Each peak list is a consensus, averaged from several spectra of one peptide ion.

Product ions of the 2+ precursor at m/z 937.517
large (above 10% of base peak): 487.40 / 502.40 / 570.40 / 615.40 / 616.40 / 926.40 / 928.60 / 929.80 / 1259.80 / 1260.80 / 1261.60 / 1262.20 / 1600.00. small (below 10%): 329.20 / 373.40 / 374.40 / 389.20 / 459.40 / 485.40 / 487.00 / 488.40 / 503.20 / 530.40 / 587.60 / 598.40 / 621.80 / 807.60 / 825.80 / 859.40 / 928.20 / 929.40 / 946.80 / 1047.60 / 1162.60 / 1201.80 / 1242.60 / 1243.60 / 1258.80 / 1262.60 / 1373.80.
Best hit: FIQLLPDTSADSVLVQK
Posterior probability: 99%
PTMs: none; Molecular formula: C85H140N20O27; Intensity explained: 68%; Residues whose order the peaks leave open: F1-I2, A10-D11, S12-V13, Q16-K17
Identified fragments: 374.40 (y3); 487.40 (y4); 859.40 (y8); 946.80 (y9); 1047.60 (y10); 1162.60 (y11); 1259.80 (y12); 807.60 (y15^2+); 389.20 (b3); 502.40 (b4); 615.40 (b5); 1201.80 (b11); 1600.00 (b15); 1242.60 (y12-NH3); 485.40 (b4-NH3); 598.40 (b5-NH3); 587.60 (a5); 503.20 (b4 isotope); 616.40 (b5 isotope); 1243.60 (y12-NH3 isotope); 1260.80 (y12 isotope)

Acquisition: Species of origin: Danio rerio. Fragmented by CID. Low-resolution MS/MS; allow 0.5 m/z on fragment masses.